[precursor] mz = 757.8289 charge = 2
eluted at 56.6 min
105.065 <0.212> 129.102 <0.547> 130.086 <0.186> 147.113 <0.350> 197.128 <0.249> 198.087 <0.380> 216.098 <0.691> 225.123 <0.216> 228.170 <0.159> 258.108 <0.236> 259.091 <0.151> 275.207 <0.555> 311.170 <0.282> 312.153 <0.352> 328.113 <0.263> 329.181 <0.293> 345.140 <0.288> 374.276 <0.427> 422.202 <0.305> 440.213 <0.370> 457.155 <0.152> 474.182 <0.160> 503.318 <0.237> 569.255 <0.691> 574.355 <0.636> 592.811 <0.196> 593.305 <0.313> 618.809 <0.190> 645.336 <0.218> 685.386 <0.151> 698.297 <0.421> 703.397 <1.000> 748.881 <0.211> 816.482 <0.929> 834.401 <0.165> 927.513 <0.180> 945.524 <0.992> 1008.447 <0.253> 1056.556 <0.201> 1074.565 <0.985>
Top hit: ASANYC[+71.0371]SLEGDWK
Confidence: uncertain, 40%
Assignments:
mz,ion
147.11,y1+
834.40,y7+
1008.45,y8+
129.10,y1-H2O+
130.09,y1-NH3+

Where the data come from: Organism of origin: Segatella baroniae B14. Experimental condition: strain: B14; material: cells; medium: M2-B. The enzyme used for digestion was trypsin. Spectra were acquired by HCD fragmentation; the instrument was Q Exactive HF.